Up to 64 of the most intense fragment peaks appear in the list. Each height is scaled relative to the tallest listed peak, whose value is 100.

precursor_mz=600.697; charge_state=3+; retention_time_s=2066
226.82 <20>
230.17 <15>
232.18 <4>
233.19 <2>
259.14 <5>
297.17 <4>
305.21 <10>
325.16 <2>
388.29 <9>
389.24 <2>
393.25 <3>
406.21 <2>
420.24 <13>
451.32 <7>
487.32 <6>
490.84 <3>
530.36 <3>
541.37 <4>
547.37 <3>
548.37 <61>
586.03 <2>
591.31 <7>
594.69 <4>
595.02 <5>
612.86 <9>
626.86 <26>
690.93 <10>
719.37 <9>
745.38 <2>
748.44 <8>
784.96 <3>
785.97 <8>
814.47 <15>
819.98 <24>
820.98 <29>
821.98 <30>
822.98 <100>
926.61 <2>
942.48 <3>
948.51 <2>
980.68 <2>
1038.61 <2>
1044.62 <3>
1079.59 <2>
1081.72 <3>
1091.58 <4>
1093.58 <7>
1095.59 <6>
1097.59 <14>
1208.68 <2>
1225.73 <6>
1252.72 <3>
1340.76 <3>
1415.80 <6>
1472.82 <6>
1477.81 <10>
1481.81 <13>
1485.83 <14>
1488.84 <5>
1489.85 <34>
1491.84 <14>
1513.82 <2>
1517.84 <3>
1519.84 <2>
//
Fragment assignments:
ion	m/z
y1 +K[TMTpro]	451.32
y2 +P	548.37
y3 +K[TMTpro]	980.68
y3^2	490.84
y4 +T	1081.72
y4^2	541.37
y7^2 +GNQ	690.93
b1 +[TMTpro]-N[Deamidated]	420.24
b3 +GN	591.31
b4 +Q	719.37
b6 +TK[TMTpro]	1252.72
b6^2	626.86
y2-H2O	530.36
precursor-H2O^3	594.69
precursor-NH3^3	595.02
whole tag	305.21
Best match: [TMTpro]-N[Deamidated]GNQTK[TMTpro]PK[TMTpro]
Certainty: 0.99
Modifications: a TMTpro tag on the N-terminus, deamidation on N1, a TMTpro tag on K6 and a TMTpro tag on K8; Chemical formula: C60[13C]21H137N15[15N]6O23; Calculated monoisotopic mass: 1799.0723 Da; Explained intensity: 26%; Cleavages seen: 6 of 7; Neutral mass: 1799.069 Da; Stretches of unproven order: G2-N3

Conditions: Proteolysis was carried out with trypsin. Acquisition instrument: Orbitrap Fusion Lumos.